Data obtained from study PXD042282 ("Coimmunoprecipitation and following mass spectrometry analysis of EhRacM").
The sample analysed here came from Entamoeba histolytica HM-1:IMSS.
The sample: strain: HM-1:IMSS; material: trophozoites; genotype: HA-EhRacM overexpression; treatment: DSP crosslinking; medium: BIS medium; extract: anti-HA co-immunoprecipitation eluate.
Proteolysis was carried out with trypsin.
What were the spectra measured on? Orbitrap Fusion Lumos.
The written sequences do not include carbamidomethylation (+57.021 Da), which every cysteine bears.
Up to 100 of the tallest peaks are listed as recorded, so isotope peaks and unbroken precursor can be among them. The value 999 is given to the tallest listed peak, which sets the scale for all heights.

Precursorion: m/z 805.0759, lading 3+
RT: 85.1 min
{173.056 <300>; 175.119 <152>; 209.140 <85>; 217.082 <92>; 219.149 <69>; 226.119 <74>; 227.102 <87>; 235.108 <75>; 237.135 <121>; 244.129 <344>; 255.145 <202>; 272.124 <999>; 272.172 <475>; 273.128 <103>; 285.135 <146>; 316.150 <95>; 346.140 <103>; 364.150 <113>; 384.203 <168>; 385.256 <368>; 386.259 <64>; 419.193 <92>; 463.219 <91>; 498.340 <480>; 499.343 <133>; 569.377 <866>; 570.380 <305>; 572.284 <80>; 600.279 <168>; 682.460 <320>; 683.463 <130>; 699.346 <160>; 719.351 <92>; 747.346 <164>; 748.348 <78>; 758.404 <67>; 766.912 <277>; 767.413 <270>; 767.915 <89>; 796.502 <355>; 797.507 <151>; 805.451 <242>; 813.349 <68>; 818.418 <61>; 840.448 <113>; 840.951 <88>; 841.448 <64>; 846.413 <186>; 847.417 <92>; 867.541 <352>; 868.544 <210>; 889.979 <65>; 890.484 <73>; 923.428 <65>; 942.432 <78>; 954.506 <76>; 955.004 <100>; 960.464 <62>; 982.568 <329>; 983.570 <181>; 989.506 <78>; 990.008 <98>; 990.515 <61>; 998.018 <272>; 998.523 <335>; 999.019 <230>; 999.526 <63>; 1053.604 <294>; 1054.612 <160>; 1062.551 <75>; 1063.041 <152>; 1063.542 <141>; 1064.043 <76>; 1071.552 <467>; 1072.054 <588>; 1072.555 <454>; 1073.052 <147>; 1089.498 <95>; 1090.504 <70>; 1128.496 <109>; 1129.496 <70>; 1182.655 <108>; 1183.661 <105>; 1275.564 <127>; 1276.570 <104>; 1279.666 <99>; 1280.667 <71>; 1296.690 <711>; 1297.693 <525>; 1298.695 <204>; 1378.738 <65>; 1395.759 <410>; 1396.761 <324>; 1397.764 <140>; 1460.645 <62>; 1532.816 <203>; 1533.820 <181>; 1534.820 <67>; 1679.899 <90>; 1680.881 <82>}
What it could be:
1. DGVFSEVFHVNEADANLALLPR 99%
Mods: none
Chemical formula: C108H165N29O34
Precursor error: -0.6 ppm
Matched intensity: 86%
Cleavages seen: 20 of 21
Source protein: NADP-dependent isopropanol dehydrogenase (ADH1, P35630)
Position in protein: 123-144
Taxon: Entamoeba histolytica
Fragment matches:
173.056	b2
175.119	y1
209.140	HV-CO internal
217.082	SE internal
235.108	FS internal
237.135	HV internal
244.129	a3
255.145	y2-NH3
272.124	b3
272.172	y2
273.128	b3+i
285.135	FH internal
316.150	SEV internal
346.140	FSE-H2O internal
364.150	FSE internal
384.203	VFH internal
385.256	y3
386.259	y3+i
419.193	b4
463.219	VFSE internal
498.340	y4
499.343	y4+i
569.377	y5
570.380	y5+i
682.460	y6
683.463	y6+i
758.404	y14-NH3^2
766.912	y14^2
767.413	y14^2+i
767.915	y14^2+2i
796.502	y7
797.507	y7+i
840.448	y15^2
840.951	y15^2+i
841.448	y15^2+2i
867.541	y8
868.544	y8+i
889.979	y16^2
890.484	y16^2+i
954.506	y17^2
955.004	y17^2+i
982.568	y9
983.570	y9+i
989.506	y18-NH3^2
990.008	y18-NH3^2+i
990.515	y18-NH3^2+2i
998.018	y18^2
998.523	y18^2+i
999.019	y18^2+2i
999.526	y18^2+3i
1053.604	y10
1054.612	y10+i
1062.551	y19-H2O^2
1063.041	y19-NH3^2
1063.542	y19-NH3^2+i
1064.043	y19-NH3^2+2i
1071.552	y19^2
1072.054	y19^2+i
1072.555	y19^2+2i
1073.052	y19^2+3i
1182.655	y11
1183.661	y11+i
1279.666	y12-NH3
1280.667	y12-NH3+i
1296.690	y12
1297.693	y12+i
1298.695	y12+2i
1378.738	y13-NH3
1395.759	y13
1396.761	y13+i
1397.764	y13+2i
1532.816	y14
1533.820	y14+i
1534.820	y14+2i
1679.899	y15